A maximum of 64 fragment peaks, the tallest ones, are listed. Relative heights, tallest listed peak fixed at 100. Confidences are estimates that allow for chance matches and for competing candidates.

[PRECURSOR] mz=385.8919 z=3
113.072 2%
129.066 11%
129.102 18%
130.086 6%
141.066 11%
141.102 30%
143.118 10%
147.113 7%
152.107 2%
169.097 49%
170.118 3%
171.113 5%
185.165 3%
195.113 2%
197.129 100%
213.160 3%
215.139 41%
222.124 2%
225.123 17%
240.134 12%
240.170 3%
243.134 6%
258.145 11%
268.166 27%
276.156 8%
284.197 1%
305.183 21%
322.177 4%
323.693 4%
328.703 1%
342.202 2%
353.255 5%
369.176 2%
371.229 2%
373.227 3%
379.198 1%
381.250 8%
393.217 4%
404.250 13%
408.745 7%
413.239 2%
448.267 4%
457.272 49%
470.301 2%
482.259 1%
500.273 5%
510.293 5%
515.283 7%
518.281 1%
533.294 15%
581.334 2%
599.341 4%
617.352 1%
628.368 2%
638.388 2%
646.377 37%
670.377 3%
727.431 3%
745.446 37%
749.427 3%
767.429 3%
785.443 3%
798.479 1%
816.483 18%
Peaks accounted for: 129.102: y1-H2O; 130.086: y1-NH3; 141.102: int PA-CO; 143.118: int AV-CO; 147.113: y1; 169.097: int PA; 171.113: int AV; 185.165: int VL-CO; 213.160: int VL; 215.139: a2; 225.123: b2-H2O; 243.134: b2; 258.145: y2-H2O; 268.166: int PAV; 276.156: y2; 284.197: int AVL; 305.183: y8^3; 322.177: b3-H2O; 323.693: y5^2; 342.202: int VLE; 371.229: int LEK; 373.227: y6^2; 381.250: int LPAV; 393.217: b4-H2O; 404.250: y3; 408.745: y7^2; 413.239: int AVLE; 448.267: y8-H2O^2; 457.272: y8^2; 500.273: int LEKE; 510.293: b5; 515.283: y4-H2O; 533.294: y4; 628.368: y5-H2O; 638.388: int PAVLEK; 646.377: y5; 727.431: y6-H2O; 745.446: y6; 798.479: y7-H2O; 816.483: y7
ID: ELPAVLEKEK
Conf.: 99%
PTMs: none
Theoretical neutral mass: 1154.6547 Da
Error: -0.7 ppm
Intensity explained: 74%
Taxon: Homo sapiens
Observed mass: 1154.654 Da
Order not fixed by the main ion series: E1-L2

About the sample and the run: Biological source: Homo sapiens. Enzyme: trypsin. Fragmentation was done with HCD.